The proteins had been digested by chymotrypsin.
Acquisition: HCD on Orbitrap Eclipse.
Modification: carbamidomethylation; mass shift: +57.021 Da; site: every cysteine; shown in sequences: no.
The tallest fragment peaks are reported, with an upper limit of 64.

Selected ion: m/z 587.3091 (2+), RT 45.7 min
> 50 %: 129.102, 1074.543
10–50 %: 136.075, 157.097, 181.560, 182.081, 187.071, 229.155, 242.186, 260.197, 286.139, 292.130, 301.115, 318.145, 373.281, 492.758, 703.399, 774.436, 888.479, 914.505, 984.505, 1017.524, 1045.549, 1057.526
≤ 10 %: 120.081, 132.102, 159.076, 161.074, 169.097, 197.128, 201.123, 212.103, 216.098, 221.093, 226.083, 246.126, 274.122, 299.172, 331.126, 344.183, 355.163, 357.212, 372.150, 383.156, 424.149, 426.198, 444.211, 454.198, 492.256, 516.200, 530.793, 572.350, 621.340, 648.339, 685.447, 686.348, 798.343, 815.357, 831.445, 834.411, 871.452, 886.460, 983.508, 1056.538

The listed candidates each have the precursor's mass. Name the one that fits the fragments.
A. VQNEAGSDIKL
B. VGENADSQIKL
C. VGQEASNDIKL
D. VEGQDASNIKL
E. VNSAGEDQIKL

The answer is B. Count the b and y ions that match: 5 for A, 10 for B, 6 for C, 6 for D and 4 for E.

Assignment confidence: almost certain
Assigned peaks: 132.10 is y1 +L, 260.20 is y2 +K, 373.28 is y3 +I, 703.40 is y6 +DSQ, 774.44 is y7 +A, 888.48 is y8 +N, 1017.52 is y9 +E, 1074.54 is y10 +G, 157.10 is b2 +VG, 286.14 is b3 +E, 242.19 is y2-18, 871.45 is y8-17, 1056.54 is y10-18, 1057.53 is y10-17, 383.16 is b4-17, 454.20 is b5-17, 129.10 is a2, 159.08 is internal GE-28, 187.07 is internal GE, 216.10 is internal SQ, 301.12 is internal GEN, 331.13 is internal DSQ, 372.15 is internal GENA, 444.21 is internal DSQI